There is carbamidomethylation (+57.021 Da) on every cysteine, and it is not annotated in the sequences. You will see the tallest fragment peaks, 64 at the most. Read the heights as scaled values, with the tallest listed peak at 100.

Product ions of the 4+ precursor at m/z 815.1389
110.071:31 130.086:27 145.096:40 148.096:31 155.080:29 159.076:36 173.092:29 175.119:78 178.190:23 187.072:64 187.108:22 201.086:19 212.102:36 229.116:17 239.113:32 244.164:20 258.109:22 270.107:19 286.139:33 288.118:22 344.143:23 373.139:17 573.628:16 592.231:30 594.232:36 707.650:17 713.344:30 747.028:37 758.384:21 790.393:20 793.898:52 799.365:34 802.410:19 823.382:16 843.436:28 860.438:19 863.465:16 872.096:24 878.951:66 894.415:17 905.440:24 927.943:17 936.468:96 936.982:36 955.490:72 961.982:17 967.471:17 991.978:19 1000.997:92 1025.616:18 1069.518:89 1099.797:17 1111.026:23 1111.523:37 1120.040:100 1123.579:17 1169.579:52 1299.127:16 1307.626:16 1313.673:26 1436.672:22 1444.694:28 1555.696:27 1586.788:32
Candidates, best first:
1. ATGEADVEFVTHEDAVAAMSK(+28.03)DK(+28.03)NNMQHR	fairly confident, 85%
Formula: C136H217N41O48S2 | Theoretical neutral mass: 3256.5241 Da | Precursor error: +0.7 ppm | Measured neutral mass: 3256.526 Da
Fragment matches: 110.071 [imm H]; 145.096 [a2]; 155.080 [b2-H2O]; 159.076 [int. TG]; 173.092 [b2]; 175.119 [y1]; 187.072 [int. GE]; 201.086 [int. EA]; 212.102 [b3-H2O]; 229.116 [int. VE]; 239.113 [int. TH]; 244.164 [int. SK(+28.03)]; 258.109 [int. GEA]; 270.107 [int. TGE-H2O]; 286.139 [y4^2+]; 288.118 [int. TGE]; 344.143 [int. DVE]; 373.139 [int. GEAD]; 713.344 [y18^3+]; 747.028 [y19^3+]; 758.384 [y12^2+]; 793.898 [y13^2+]; 799.365 [y6]; 843.436 [y14^2+]; 872.096 [y22^3+]; 878.951 [y15^2+]; 927.943 [y16-NH3^2+]; 936.468 [y16^2+]; 955.490 [y7]; 991.978 [y17-H2O^2+]; 1000.997 [y17^2+]; 1069.518 [y18^2+]; 1111.026 [y19-H2O^2+]; 1111.523 [y19-NH3^2+]; 1120.040 [y19^2+]; 1169.579 [y20^2+]; 1299.127 [y22-NH3^2+]; 1307.626 [y22^2+]; 1313.673 [y10]; 1444.694 [y11]; 1586.788 [y13]

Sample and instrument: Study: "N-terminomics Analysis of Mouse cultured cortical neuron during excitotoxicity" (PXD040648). Organism: Mus musculus. The proteins underwent trypsin digestion. Setup: LTQ Orbitrap, HCD.